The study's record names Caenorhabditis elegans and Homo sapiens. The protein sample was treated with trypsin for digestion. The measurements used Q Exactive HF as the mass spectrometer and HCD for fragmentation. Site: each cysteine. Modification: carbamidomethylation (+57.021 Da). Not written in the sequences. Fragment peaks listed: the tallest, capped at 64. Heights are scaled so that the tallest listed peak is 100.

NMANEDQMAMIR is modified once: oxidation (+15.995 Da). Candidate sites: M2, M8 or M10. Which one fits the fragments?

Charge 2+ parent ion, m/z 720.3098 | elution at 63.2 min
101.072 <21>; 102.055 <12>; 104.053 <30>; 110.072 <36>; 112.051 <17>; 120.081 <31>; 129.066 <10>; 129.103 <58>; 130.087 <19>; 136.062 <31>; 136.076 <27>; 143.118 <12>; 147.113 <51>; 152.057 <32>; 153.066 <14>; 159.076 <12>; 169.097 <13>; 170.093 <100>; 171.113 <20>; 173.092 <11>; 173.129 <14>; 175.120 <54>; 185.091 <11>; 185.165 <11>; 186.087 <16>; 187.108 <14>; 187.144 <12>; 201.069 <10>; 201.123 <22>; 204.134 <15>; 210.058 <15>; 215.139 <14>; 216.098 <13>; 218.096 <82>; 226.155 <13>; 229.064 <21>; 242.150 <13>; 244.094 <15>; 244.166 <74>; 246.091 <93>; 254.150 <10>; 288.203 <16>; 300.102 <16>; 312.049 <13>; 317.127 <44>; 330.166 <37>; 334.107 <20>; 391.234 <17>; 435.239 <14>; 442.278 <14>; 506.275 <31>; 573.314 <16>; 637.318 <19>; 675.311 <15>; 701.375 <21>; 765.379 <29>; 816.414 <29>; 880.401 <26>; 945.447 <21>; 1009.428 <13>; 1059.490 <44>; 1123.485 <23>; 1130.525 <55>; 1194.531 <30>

M10 bears the modification, and the peptide is NMANEDQMAM[+15.9949]IR. The ion evidence from y3 at 435.239 and y4 at 506.275 matches a modified M10 and not a modification on M8. The assignment to M10 agrees with b2 at 246.091, b3 at 317.127 and y4 at 506.275, while the assignment to M2 does not.

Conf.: very strong
Ion assignments: 101.072 = Q immonium; 102.055 = E immonium; 104.053 = M immonium; 175.120 = y1; 218.096 = a2; 229.064 = b2-NH3; 246.091 = b2; 288.203 = y2; 300.102 = b3-NH3; 317.127 = b3; 435.239 = y3; 442.278 = y4-CH4SO; 506.275 = y4; 573.314 = y5-CH4SO; 637.318 = y5; 701.375 = y6-CH4SO; 765.379 = y6; 880.401 = y7; 945.447 = y8-CH4SO; 1059.490 = y9-CH4SO; 1123.485 = y9; 1130.525 = y10-CH4SO; 1194.531 = y10